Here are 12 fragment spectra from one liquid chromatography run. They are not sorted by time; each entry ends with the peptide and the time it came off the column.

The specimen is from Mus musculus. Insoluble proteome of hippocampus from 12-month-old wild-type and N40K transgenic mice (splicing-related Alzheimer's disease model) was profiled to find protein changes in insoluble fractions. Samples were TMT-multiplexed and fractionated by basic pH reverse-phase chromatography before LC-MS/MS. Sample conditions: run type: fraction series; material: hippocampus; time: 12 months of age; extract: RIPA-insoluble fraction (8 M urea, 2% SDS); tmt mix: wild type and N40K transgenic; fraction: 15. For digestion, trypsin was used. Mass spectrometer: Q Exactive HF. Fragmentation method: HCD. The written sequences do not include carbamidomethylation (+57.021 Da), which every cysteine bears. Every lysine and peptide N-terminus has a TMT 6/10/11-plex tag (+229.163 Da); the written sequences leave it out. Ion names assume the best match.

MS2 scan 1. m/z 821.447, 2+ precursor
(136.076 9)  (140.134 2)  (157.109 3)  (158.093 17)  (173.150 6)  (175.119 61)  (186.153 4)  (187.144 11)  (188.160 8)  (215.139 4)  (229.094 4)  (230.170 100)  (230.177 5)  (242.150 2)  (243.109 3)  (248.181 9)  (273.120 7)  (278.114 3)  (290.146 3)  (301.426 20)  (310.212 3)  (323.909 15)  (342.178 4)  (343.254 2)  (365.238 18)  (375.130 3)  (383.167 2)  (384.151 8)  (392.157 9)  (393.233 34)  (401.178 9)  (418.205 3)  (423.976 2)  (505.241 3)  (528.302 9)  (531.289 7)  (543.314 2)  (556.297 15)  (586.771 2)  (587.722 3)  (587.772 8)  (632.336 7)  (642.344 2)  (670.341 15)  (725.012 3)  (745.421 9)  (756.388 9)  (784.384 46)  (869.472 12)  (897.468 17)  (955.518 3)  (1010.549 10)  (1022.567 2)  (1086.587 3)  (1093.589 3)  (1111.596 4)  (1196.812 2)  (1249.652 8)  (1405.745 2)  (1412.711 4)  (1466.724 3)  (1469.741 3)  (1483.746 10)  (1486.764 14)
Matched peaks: 136.076 -> Y immonium, 157.109 -> y1-H2O, 158.093 -> y1-NH3, 175.119 -> y1, 187.144 -> internal-LT-CO, 215.139 -> internal-LT, 229.094 -> internal-NN, 230.170 -> tag ion, 242.150 -> internal-IQ, 273.120 -> y2-NH3, 278.114 -> internal-YN, 290.146 -> y2, 342.178 -> internal-NNL, 365.238 -> a1, 392.157 -> internal-YNN, 393.233 -> b1, 401.178 -> y3-NH3, 418.205 -> y3, 505.241 -> internal-YNNL, 528.302 -> a2, 531.289 -> y4, 556.297 -> b2, 632.336 -> y5, 642.344 -> a3, 670.341 -> b3, 745.421 -> y6, 756.388 -> a4, 784.384 -> b4, 869.472 -> a5, 897.468 -> b5, 955.518 -> y8-NH3, 1010.549 -> b6, 1086.587 -> y9, 1093.589 -> b7-H2O, 1111.596 -> b7, 1249.652 -> y10
Plausible peptides:
1) YYNNLLTIQDR, high
RT (min): 72.3

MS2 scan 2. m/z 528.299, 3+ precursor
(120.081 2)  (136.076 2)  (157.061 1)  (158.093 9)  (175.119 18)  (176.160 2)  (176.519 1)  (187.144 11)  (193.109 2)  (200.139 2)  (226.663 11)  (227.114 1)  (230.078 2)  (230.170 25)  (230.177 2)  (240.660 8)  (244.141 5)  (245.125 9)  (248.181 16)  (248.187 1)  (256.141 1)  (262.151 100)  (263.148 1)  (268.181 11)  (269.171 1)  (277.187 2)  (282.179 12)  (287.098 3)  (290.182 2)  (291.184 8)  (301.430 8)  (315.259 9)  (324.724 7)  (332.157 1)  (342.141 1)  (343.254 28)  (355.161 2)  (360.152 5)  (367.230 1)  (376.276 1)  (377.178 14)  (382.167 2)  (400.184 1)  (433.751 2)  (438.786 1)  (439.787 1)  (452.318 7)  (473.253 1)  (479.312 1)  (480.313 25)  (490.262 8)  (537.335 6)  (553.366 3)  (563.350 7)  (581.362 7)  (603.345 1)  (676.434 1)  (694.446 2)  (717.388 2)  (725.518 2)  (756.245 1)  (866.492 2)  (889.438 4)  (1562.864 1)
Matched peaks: 158.093 -> y1-NH3, 175.119 -> y1, 230.078 -> internal-DN, 230.170 -> tag ion, 240.660 -> b2++, 244.141 -> y2-H2O, 245.125 -> y2-NH3, 262.151 -> y2, 282.179 -> b3-H2O++, 287.098 -> internal-GDN, 291.184 -> b3++, 315.259 -> a1, 343.254 -> b1, 360.152 -> y3-NH3, 367.230 -> b5-H2O++, 377.178 -> y3, 400.184 -> internal-LGDN, 433.751 -> b6++, 452.318 -> a2, 480.313 -> b2, 490.262 -> y4, 553.366 -> a3, 563.350 -> b3-H2O, 581.362 -> b3, 603.345 -> y5, 676.434 -> b4-H2O, 694.446 -> b4, 717.388 -> y6, 866.492 -> b6, 889.438 -> y8
Plausible peptides:
1) LHTLGDNLLDSR, high
RT (min): 57.5

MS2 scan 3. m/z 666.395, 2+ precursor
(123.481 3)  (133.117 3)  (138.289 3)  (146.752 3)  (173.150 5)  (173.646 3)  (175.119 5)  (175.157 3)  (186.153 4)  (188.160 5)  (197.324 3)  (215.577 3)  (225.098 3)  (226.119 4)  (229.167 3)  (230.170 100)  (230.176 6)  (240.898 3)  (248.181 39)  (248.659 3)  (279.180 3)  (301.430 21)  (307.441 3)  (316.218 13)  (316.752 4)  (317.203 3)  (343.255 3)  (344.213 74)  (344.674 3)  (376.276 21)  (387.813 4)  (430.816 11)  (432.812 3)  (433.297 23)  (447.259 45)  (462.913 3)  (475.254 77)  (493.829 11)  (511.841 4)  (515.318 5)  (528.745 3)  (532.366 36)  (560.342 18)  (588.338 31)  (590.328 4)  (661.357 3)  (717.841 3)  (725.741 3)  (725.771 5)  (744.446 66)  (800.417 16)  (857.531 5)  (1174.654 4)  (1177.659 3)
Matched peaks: 230.170 -> tag ion, 316.218 -> a1, 344.213 -> b1, 376.276 -> y1, 433.297 -> y2, 447.259 -> a2, 475.254 -> b2, 532.366 -> y3, 560.342 -> a3, 588.338 -> b3, 744.446 -> y5, 800.417 -> b5, 857.531 -> y6
Plausible peptides:
1) NMLPDVGK, high
RT (min): 60.3

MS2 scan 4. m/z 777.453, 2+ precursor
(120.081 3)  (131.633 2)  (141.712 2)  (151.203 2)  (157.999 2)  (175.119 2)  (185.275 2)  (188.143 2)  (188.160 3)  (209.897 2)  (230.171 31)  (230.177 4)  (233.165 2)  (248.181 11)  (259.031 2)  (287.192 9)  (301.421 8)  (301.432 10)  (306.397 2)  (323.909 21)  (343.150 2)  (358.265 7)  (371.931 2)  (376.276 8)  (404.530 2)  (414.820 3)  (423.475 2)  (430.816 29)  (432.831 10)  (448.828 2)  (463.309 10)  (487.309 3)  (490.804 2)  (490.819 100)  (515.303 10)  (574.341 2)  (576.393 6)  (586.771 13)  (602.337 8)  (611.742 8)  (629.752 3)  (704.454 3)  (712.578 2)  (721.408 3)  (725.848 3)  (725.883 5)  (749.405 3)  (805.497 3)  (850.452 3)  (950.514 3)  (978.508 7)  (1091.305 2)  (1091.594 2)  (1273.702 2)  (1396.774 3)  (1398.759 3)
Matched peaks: 120.081 -> F immonium, 230.171 -> tag ion, 287.192 -> b1, 358.265 -> a2, 376.276 -> y1, 463.309 -> y2, 487.309 -> a3, 515.303 -> b3, 574.341 -> a4, 576.393 -> y3, 602.337 -> b4, 704.454 -> y4, 721.408 -> a5, 749.405 -> b5, 805.497 -> y5, 850.452 -> b6, 950.514 -> a7, 978.508 -> b7, 1091.594 -> b8
Plausible peptides:
1) GVESFTQISK, high
RT (min): 64.0

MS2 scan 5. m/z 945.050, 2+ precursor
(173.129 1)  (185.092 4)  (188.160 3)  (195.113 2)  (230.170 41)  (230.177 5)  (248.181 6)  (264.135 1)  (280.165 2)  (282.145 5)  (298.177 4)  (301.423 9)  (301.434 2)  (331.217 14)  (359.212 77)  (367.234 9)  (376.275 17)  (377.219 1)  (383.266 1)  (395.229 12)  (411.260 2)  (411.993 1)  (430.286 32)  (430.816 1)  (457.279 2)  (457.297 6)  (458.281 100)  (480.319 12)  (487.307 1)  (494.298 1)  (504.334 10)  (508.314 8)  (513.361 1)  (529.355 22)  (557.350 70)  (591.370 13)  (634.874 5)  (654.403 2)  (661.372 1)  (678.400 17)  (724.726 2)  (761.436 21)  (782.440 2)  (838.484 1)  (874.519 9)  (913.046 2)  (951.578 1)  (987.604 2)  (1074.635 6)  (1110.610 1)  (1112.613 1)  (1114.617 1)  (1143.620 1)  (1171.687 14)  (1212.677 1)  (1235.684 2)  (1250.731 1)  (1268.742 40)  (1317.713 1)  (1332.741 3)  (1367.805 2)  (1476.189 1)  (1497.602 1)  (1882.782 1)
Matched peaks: 185.092 -> internal-PS, 195.113 -> internal-PP, 230.170 -> tag ion, 264.135 -> internal-PPS-H2O, 280.165 -> internal-PSI-H2O, 282.145 -> internal-PPS, 298.177 -> internal-PSI, 331.217 -> a1, 359.212 -> b1, 376.275 -> y1, 395.229 -> internal-PPSI, 411.260 -> internal-PSII, 430.286 -> a2, 458.281 -> b2, 487.307 -> y2-NH3, 504.334 -> y2, 508.314 -> internal-PPSII, 529.355 -> a3, 557.350 -> b3, 591.370 -> y3, 654.403 -> b4, 661.372 -> y4-NH3, 678.400 -> y4, 761.436 -> y5-CH4SO, 838.484 -> b6, 874.519 -> y6-CH4SO, 913.046 -> p-CH4SO++, 951.578 -> b7, 987.604 -> y7-CH4SO, 1074.635 -> y8-CH4SO, 1171.687 -> y9-CH4SO, 1235.684 -> y9, 1268.742 -> y10-CH4SO, 1332.741 -> y10, 1367.805 -> y11-CH4SO
Plausible peptides:
1) EVVPPSIIM(+15.99)SSQK, high
RT (min): 72.6

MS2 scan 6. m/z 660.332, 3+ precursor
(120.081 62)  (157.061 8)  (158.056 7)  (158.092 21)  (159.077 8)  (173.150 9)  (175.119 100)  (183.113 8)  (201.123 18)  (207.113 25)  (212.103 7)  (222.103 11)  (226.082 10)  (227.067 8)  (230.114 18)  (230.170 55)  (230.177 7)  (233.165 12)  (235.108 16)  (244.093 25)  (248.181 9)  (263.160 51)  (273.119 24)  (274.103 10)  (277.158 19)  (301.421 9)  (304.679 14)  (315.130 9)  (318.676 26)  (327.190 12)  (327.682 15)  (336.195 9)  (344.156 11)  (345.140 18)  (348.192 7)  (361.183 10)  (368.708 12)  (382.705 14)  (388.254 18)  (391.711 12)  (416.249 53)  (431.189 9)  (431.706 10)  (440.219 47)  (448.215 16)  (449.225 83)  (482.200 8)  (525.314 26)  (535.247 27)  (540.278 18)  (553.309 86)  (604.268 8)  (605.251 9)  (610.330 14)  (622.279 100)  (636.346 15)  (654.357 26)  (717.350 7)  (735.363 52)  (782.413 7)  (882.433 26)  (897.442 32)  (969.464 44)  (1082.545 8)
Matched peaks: 120.081 -> F immonium, 158.092 -> y1-NH3, 159.077 -> internal-SA, 175.119 -> y1, 183.113 -> internal-LS-H2O, 201.123 -> internal-LS, 207.113 -> internal-SF-CO, 212.103 -> internal-TQ-H2O, 230.114 -> internal-TQ, 230.170 -> tag ion, 235.108 -> internal-SF, 244.093 -> internal-QD, 273.119 -> y2-NH3, 274.103 -> internal-SAD, 277.158 -> b2++, 318.676 -> b3-H2O++, 327.682 -> b3++, 344.156 -> y3-NH3, 345.140 -> internal-TQD, 348.192 -> internal-LSF, 361.183 -> y3, 382.705 -> b4-H2O++, 388.254 -> a1, 391.711 -> b4++, 416.249 -> b1, 431.189 -> y4-NH3, 440.219 -> b5-H2O++, 448.215 -> y4, 449.225 -> b5++, 482.200 -> internal-HTQD, 525.314 -> a2, 535.247 -> y5, 540.278 -> b7-H2O++, 553.309 -> b2, 604.268 -> y6-H2O, 605.251 -> y6-NH3, 622.279 -> y6, 636.346 -> b3-H2O, 654.357 -> b3, 717.350 -> y7-H2O, 735.363 -> y7, 782.413 -> b4, 882.433 -> y8, 897.442 -> b5, 969.464 -> y9, 1082.545 -> y10
Plausible peptides:
1) WHTQDLSFLSSSADR, high
RT (min): 74.6

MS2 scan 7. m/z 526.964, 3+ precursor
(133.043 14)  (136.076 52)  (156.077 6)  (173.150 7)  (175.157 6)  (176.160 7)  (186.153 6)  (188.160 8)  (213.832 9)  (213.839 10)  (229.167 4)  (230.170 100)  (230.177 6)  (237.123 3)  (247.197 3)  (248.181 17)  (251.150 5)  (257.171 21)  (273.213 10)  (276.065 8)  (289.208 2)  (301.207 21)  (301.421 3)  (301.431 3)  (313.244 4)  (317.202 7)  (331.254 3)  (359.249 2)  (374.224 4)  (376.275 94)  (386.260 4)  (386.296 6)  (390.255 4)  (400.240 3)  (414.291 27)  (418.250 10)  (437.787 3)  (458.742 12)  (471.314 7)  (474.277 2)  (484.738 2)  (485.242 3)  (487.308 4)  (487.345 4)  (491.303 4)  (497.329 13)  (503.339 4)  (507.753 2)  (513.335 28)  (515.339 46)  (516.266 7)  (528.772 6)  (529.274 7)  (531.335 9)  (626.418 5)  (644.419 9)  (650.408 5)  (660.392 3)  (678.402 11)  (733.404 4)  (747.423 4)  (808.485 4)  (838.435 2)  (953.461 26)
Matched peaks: 133.043 -> C(cam) immonium, 136.076 -> Y immonium, 230.170 -> tag ion, 251.150 -> internal-LH, 257.171 -> y2++, 273.213 -> a1, 276.065 -> internal-CD, 301.207 -> b1, 359.249 -> y1-NH3, 376.275 -> y1, 386.296 -> a2, 414.291 -> b2, 487.345 -> a3, 497.329 -> b3-H2O, 513.335 -> y2, 515.339 -> b3, 626.418 -> y3, 650.408 -> a4, 660.392 -> b4-H2O, 678.402 -> b4, 838.435 -> b5, 953.461 -> b6
Plausible peptides:
1) ALTYCDLHK, high
RT (min): 48.8

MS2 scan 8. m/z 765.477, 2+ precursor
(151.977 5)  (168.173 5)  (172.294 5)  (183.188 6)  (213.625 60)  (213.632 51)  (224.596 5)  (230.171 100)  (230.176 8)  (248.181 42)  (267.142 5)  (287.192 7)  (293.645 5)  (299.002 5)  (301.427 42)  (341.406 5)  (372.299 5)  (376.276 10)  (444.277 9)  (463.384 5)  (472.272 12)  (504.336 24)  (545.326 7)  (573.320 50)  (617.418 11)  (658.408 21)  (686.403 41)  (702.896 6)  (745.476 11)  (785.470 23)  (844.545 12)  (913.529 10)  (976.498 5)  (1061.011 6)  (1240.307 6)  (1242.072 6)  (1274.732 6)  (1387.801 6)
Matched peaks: 230.171 -> tag ion, 287.192 -> b1, 376.276 -> y1, 444.277 -> a3, 472.272 -> b3, 504.336 -> y2, 545.326 -> a4, 573.320 -> b4, 617.418 -> y3, 658.408 -> a5, 686.403 -> b5, 745.476 -> y4, 785.470 -> b6, 844.545 -> y5, 913.529 -> b7
Plausible peptides:
1) GGQTIVQLQK, high
RT (min): 54.7

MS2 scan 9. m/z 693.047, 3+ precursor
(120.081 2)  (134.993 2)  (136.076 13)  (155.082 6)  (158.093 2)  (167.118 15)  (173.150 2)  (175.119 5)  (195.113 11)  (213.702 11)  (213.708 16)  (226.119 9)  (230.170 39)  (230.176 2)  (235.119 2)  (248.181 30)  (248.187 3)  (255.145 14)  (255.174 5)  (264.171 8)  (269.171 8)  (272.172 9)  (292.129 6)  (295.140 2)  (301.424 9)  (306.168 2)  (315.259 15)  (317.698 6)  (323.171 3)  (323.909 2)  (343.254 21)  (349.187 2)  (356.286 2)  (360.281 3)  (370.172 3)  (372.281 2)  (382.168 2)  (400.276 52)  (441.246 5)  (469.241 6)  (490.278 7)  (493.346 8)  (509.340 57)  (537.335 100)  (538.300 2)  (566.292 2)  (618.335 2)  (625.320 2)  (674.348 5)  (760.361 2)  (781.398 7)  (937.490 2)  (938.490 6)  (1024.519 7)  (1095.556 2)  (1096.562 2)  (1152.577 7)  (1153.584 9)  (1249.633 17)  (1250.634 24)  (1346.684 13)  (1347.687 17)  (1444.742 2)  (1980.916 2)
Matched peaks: 120.081 -> F immonium, 136.076 -> Y immonium, 155.082 -> internal-PG, 158.093 -> y1-NH3, 167.118 -> internal-PP-CO, 175.119 -> y1, 195.113 -> internal-PP, 226.119 -> internal-PGA, 230.170 -> tag ion, 235.119 -> internal-HP, 255.145 -> y2-NH3, 269.171 -> b3++, 272.172 -> y2, 292.129 -> internal-YQ, 315.259 -> a1, 317.698 -> b4++, 323.171 -> internal-PPGA, 343.254 -> b1, 349.187 -> internal-PPPG, 370.172 -> internal-PGASG, 372.281 -> a2, 400.276 -> b2, 469.241 -> internal-PGASGV, 490.278 -> y4, 509.340 -> a3, 537.335 -> b3, 618.335 -> y5, 625.320 -> y12++, 781.398 -> y6, 937.490 -> y8, 1024.519 -> y9, 1095.556 -> y10, 1096.562 -> y10 M+1, 1152.577 -> y11, 1153.584 -> y11 M+1, 1249.633 -> y12, 1250.634 -> y12 M+1, 1346.684 -> y13, 1347.687 -> y13 M+1
Plausible peptides:
1) LGHPPPPGASGVYQAFPR, high
RT (min): 62.4

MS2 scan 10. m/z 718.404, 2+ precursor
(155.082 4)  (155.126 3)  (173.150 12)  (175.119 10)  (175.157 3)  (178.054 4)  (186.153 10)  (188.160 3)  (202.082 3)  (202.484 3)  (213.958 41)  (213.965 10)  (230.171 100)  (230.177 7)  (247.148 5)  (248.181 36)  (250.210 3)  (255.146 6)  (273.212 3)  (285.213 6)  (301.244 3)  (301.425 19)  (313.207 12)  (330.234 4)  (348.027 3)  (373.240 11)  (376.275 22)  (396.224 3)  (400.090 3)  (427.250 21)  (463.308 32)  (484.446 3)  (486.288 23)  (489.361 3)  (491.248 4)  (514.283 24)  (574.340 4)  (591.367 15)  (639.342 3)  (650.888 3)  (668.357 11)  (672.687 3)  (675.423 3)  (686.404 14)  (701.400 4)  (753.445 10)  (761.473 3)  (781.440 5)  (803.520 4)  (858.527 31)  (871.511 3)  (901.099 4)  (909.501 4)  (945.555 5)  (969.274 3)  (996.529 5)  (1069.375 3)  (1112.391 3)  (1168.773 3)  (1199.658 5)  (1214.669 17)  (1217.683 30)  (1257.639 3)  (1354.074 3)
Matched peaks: 230.171 -> tag ion, 376.275 -> y1, 427.250 -> b2-CH4SO, 463.308 -> y2, 491.248 -> b2, 514.283 -> b3-CH4SO, 574.340 -> y3-NH3, 591.367 -> y3, 668.357 -> b5-CH4SO, 686.404 -> p-CH4SO++, 761.473 -> y5, 781.440 -> b6-CH4SO, 858.527 -> y6, 909.501 -> b7-CH4SO, 945.555 -> y7, 996.529 -> b8-CH4SO
Plausible peptides:
1) M(+15.99)NSPGLQSK, high
RT (min): 25.7

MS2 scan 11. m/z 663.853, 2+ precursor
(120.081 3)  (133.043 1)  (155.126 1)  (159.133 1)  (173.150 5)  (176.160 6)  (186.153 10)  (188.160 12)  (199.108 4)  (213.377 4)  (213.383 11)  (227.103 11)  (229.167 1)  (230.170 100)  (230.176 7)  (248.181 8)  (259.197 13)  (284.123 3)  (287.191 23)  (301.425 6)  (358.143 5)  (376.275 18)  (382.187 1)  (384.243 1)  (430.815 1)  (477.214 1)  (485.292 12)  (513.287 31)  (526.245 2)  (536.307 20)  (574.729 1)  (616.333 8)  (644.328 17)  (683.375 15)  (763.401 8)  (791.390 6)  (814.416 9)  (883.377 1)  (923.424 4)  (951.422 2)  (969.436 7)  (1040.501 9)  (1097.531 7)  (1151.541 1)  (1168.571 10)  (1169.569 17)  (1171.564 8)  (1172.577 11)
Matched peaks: 120.081 -> F immonium, 133.043 -> C(cam) immonium, 230.170 -> tag ion, 259.197 -> a1, 287.191 -> b1, 358.143 -> internal-PEM, 376.275 -> y1, 384.243 -> b2, 485.292 -> a3, 513.287 -> b3, 536.307 -> y2, 616.333 -> a4, 644.328 -> b4, 683.375 -> y3, 763.401 -> a5, 791.390 -> b5, 814.416 -> y4, 951.422 -> b6, 1040.501 -> y6
Plausible peptides:
1) GPEMFCK, high
RT (min): 51.3

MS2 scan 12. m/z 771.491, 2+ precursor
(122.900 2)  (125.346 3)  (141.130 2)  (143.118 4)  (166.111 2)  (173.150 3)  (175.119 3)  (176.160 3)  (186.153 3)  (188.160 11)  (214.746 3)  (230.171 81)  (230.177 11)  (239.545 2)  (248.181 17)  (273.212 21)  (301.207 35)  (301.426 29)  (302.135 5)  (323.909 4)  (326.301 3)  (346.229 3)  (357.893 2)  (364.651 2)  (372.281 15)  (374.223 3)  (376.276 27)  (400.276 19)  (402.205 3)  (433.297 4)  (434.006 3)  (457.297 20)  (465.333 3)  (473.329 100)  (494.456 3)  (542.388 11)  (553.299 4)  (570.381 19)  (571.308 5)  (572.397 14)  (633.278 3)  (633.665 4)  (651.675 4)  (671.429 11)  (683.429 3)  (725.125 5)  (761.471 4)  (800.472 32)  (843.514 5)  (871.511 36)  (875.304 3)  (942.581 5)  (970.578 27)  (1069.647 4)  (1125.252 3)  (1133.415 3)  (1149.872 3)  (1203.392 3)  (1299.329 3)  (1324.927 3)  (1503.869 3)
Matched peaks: 230.171 -> tag ion, 273.212 -> a1, 301.207 -> b1, 302.135 -> internal-TEA, 372.281 -> a2, 376.276 -> y1, 400.276 -> b2, 457.297 -> b3, 473.329 -> y2, 542.388 -> a4, 570.381 -> b4, 572.397 -> y3, 671.429 -> b5, 800.472 -> b6, 843.514 -> a7, 871.511 -> b7, 942.581 -> a8, 970.578 -> b8, 1069.647 -> b9
Plausible peptides:
1) AVGLTEAVVPK, high
RT (min): 72.5